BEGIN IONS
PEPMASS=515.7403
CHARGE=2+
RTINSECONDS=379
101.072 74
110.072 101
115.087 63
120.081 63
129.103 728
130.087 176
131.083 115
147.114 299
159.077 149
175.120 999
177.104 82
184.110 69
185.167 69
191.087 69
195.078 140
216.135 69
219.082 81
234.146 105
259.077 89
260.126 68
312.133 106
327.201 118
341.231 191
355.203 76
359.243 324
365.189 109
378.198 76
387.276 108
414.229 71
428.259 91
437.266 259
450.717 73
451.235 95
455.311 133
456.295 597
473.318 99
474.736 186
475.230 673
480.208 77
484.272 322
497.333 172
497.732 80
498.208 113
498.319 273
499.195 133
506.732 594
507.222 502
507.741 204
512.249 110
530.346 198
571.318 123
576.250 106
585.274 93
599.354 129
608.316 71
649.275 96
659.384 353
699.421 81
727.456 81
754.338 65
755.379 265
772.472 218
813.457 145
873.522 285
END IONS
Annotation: 147.114 (y1), 234.146 (y2), 365.189 (y3), 480.208 (y4), 608.316 (y5), 755.379 (y6), 378.198 (y6++), 129.103 (y1-H2O), 130.087 (y1-NH3), 216.135 (y2-H2O), 259.077 (b2-NH3), 649.275 (b5-NH3), 101.072 (a1), 506.732 (precursor-H2O++), 507.222 (precursor-NH3++), 120.081 (imm F)
Candidate: QM[Oxidation]FKDMSK (99%)
Modifications: oxidation on M2
Theoretical neutral mass: 1029.4623 Da
Bonds covered: 6 of 7
From protein: Ferritin-related protein (DEACI_2402, A0A8S0WP70)
Position in protein: 35-42
Protein's organism: Acididesulfobacillus acetoxydans
Stretches of unproven order: Q1-M2
Another precursor seems to contribute: M[Oxidation]ANKDPLAR/2 at m/z 516.27, with 175.120 (y1), 219.082 (b2), 359.243 (y3), 456.295 (y4), 576.250 (b5), 699.421 (y6)

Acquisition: This one is from Acididesulfobacillus acetoxydans. The sample: strain: DSM 29876; material: cells; medium: anoxic basal medium with glycerol and yeast extract; time: mid-exponential phase; treatment: sulfate as electron acceptor (20 mM sulfate). Digestion: trypsin. Run on Orbitrap Exploris 480, fragmented with HCD.